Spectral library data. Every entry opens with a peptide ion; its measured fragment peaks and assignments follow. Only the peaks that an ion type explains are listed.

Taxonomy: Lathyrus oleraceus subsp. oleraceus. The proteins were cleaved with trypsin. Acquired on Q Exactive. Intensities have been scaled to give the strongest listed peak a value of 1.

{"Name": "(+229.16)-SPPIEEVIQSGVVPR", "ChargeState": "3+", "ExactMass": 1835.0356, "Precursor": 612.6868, "mz_values": [981.544,954.569,953.551,882.477,855.502,854.482,753.434,742.421,725.442,725.395,724.409,665.349,624.392,614.362,596.396,566.282,527.330,511.307,483.313,470.308,437.240,414.255,386.260,372.188,371.240,362.708,354.214,343.198,340.187,317.202,308.198,289.207,273.119,272.172,259.092,255.145,255.109,254.161,244.129,242.150,241.082,231.097,230.170,216.098,211.144,198.087,183.149,175.119,112.087], "intensity_values": [0.161,0.066,0.035,1.000,0.342,0.197,0.713,0.499,0.111,0.106,0.062,0.035,0.688,0.509,0.229,0.194,0.290,0.260,0.072,0.063,0.156,0.227,0.242,0.059,0.130,0.056,0.052,0.030,0.033,0.338,0.039,0.054,0.043,0.368,0.168,0.323,0.027,0.026,0.105,0.057,0.084,0.033,0.258,0.048,0.029,0.040,0.025,0.247,0.050], "assignment": ["b7","y9","a7","b6","y8","a6","b5","y7","a5","y7-NH3","y7-H2O","internal PPIEEV","b4","y6","a4","internal PPIEE","y5","b3","a3","y4","internal PPIE","b2","a2","internal QSGV","y3","y7-H2O 2+","y3-NH3","internal SGVV","internal PIE","b1","internal PPI","a1","internal QSG","y2","internal EE","y2-NH3","internal QSG-H2O","y2-H2O","internal SGV","internal IQ","internal EE-H2O","internal EE-CO","cleaved tag","internal QS","internal PI","internal QS-H2O","internal PI-CO","y1","Imm-R-NH3"]}
Match confidence: 0.99

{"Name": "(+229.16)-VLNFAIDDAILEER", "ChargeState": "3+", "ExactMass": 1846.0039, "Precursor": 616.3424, "mz_values": [1117.608,1073.546,960.465,845.436,828.416,774.471,757.446,746.477,730.408,703.433,675.439,659.371,556.365,546.288,529.262,528.371,442.322,433.204,415.182,372.176,344.145,329.238,304.161,302.098,301.243,300.155,287.135,286.151,259.093,243.134,241.082,231.061,230.170,229.118,227.176,215.139,203.066,201.123,199.181,187.071,185.128,175.119,158.093,157.133,120.081,112.087], "intensity_values": [0.040,0.031,0.149,0.126,0.011,0.382,0.032,0.050,0.199,0.561,0.257,0.114,1.000,0.170,0.023,0.083,0.243,0.080,0.089,0.016,0.061,0.260,0.241,0.130,0.101,0.037,0.060,0.017,0.013,0.043,0.014,0.062,0.271,0.043,0.013,0.021,0.016,0.035,0.018,0.014,0.040,0.281,0.084,0.056,0.598,0.028], "assignment": ["b8","y9","y8","y7","y7-NH3","b5","b5-NH3","a5","y6","b4","a4","y5","b3","y4","y4-NH3","a3","b2","y3","internal AIDD","internal LEE","internal IDD","b1","y2","internal DDA","a1","internal AID","y2-NH3","y2-H2O","internal EE","internal LE","internal EE-H2O","internal DD","cleaved tag","internal ID","internal IL","internal LE-CO","internal DD-CO","internal ID-CO","internal IL-CO","internal DA","internal AI","y1","y1-NH3","internal AI-CO","Imm-F","Imm-R-NH3"]}
Match confidence: 0.99

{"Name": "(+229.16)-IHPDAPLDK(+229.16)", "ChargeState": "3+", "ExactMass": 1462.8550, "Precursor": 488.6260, "mz_values": [887.503,860.484,772.476,763.429,745.419,735.436,701.439,692.392,604.386,577.365,491.302,480.313,452.318,421.183,381.177,376.275,350.146,343.254,326.171,315.259,284.124,230.170,213.087,211.144,185.092,183.149,169.097,141.102,110.072], "intensity_values": [0.024,0.030,0.064,0.113,0.026,0.032,0.343,1.000,0.375,0.018,0.452,0.934,0.384,0.016,0.025,0.534,0.044,0.685,0.028,0.310,0.098,0.659,0.406,0.028,0.080,0.163,0.016,0.044,0.164], "assignment": ["y6","b6","y5","b5","b5-H2O","a5","y4","b4","y3","b3","y2","b2","a2","internal HPDA","internal PDAP","y1","internal HPD","b1","internal PLD","a1","internal PDA","cleaved tag","internal PD","internal PL","internal PD-CO","internal PL-CO","internal AP","internal AP-CO","Imm-H"]}
Match confidence: 0.99

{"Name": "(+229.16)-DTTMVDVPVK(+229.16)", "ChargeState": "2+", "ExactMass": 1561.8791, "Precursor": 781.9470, "mz_values": [1562.885,1088.552,991.496,963.499,892.428,885.562,874.422,786.492,777.400,749.404,678.332,671.465,660.322,650.338,572.397,547.292,529.280,519.298,475.343,446.244,418.250,376.275,346.143,345.197,233.095,230.170,197.128,169.133], "intensity_values": [0.277,0.018,0.168,0.044,1.000,0.034,0.056,0.075,0.152,0.038,0.318,0.241,0.051,0.103,0.689,0.289,0.058,0.078,0.059,0.144,0.074,0.460,0.021,0.268,0.014,0.458,0.022,0.026], "assignment": ["p","b8","b7","a7","b6","y6","b6-H2O","y5","b5","a5","b4","y4","b4-H2O","a4","y3","b3","b3-H2O","a3","y2","b2","a2","y1","internal MVD","b1","internal TM","cleaved tag","internal VP","internal VP-CO"]}
Match confidence: 0.99

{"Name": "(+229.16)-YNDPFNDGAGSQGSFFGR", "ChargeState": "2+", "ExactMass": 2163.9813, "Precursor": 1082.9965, "mz_values": [1543.689,1526.659,1095.497,1070.503,1053.480,1052.494,942.446,866.426,719.354,670.330,622.303,613.308,605.279,526.275,507.276,479.282,474.199,393.233,379.208,365.239,362.182,358.137,292.129,287.097,273.119,255.109,245.129,232.140,230.170,230.077,217.134,216.098,215.114,186.087,175.119,158.092,157.108,136.076,120.081,112.087], "intensity_values": [0.385,0.042,0.035,0.529,0.043,0.033,0.049,0.041,0.027,0.069,1.000,0.032,0.026,0.024,0.203,0.094,0.027,0.226,0.018,0.197,0.065,0.017,0.019,0.016,0.031,0.036,0.026,0.052,0.852,0.030,0.044,0.035,0.045,0.017,0.130,0.064,0.015,0.018,0.155,0.033], "assignment": ["y15","y15-NH3","b7","y11","y11-NH3","y11-H2O","y9","b5","b4","y6","b3","y5","b3-NH3","y4","b2","a2","internal NDPF","b1","y3","a1","y3-NH3","internal NDGA","internal GSF","internal NDG","internal GSQ","internal GSQ-H2O","internal PF","y2","cleaved tag","internal ND","internal PF-CO","internal SQ","y2-NH3","internal QG","y1","y1-NH3","y1-H2O","Imm-Y","Imm-F","Imm-R-NH3"]}
Match confidence: 0.99